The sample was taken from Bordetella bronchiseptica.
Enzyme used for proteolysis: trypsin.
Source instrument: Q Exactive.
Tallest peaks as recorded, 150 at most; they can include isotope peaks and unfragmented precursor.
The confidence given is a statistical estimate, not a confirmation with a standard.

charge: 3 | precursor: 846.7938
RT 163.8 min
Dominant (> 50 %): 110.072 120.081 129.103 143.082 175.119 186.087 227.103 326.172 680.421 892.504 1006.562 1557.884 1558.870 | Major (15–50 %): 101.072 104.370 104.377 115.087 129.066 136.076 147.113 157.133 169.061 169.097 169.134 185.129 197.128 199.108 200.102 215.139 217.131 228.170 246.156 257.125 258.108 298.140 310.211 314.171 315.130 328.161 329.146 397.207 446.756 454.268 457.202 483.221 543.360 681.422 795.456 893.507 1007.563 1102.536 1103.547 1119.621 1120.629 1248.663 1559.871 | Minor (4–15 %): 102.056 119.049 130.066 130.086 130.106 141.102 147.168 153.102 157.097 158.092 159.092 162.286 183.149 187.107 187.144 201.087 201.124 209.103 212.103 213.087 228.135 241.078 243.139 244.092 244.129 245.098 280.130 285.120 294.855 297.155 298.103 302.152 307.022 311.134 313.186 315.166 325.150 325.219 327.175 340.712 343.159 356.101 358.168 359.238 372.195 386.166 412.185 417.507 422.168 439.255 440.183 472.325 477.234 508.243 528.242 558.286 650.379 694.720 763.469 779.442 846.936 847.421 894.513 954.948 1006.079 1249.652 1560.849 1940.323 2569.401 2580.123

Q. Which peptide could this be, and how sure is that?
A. AAGQEAPEVKPVLEINPDHALIAR - very strong

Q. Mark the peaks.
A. 892.504 [y8], 143.082 [b2], 680.421 [y6], 1557.884 [y14], 110.072 [H immonium], 326.172 [internal PEV], 1006.562 [y9], 175.119 [y1], 115.087 [a2], 893.507 [y8 iso1], 101.072 [Q immonium], 1119.621 [y10], 1007.563 [y9 iso1], 454.268 [internal PEVK], 446.756 [y8++], 1248.663 [y11], 328.161 [b4], 315.130 [internal GQE], 257.125 [internal AGQ], 457.202 [b5], 681.422 [y6 iso1], 795.456 [y7], 1120.629 [y10 iso1], 397.207 [internal APEV], 543.360 [y5], 200.102 [b3], 298.140 [internal EAP], 329.146 [internal QEA], 310.211 [internal PVL], 246.156 [y2], 386.166 [internal AGQE], 311.134 [b4-NH3], 528.242 [b6], 440.183 [b5-NH3], 102.056 [E immonium], 894.513 [y8 iso2], 1006.079 [y18++], 439.255 [internal PVLE], 779.442 [y14++], 327.175 [internal PEV iso1], 340.712 [y6++], 472.325 [y4], 158.092 [y1-NH3], 280.130 [internal EAP-H2O], 359.238 [y3]

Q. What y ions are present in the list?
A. y1, y2, y3, y4, y5, y6, y7, y8, y9, y10, y11, y14 and y18.

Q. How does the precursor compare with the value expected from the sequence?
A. The calculated m/z is 846.7940, so the error is -0.2 ppm.

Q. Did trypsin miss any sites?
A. It has none.

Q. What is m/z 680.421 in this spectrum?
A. It is y6 at m/z 680.421: the last 6 residues (HALIAR), charge 1+.